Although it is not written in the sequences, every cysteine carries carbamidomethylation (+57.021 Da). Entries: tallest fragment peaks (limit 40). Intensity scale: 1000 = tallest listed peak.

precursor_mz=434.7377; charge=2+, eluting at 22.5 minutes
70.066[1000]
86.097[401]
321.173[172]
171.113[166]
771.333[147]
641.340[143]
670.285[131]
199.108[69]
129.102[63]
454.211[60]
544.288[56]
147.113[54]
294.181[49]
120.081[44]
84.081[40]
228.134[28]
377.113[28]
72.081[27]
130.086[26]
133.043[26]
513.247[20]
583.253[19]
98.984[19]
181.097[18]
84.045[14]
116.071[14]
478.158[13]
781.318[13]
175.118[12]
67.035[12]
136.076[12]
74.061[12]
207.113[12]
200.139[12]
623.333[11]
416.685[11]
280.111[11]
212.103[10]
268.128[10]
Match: GGLPPNWK
Probability: 90%
PTMs: none
Molecular formula: C41H61N11O10
Bond coverage: 3 of 7
Taxon: Nezara viridula
Observed mass: 867.461 Da
Residues the ladder does not order: G1-L3, P5-W7
Matched peaks: 147.113 = y1; 544.288 = y4; 641.340 = y5; 321.173 = y5 2+; 228.134 = b3; 129.102 = y1-H2O; 130.086 = y1-NH3; 200.139 = a3; 171.113 = internal GL; 212.103 = internal PN; 70.066 = imm(P); 84.081 = imm(K-NH3); 86.097 = imm(L/I)

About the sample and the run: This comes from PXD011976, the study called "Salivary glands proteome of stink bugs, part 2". Species sampled: Nezara viridula. Sample conditions: material: salivary glands; sex and stage: mature female; extract: soluble protein extract, trypsin digest. The digest was prepared with trypsin. These spectra were measured on Q Exactive Plus.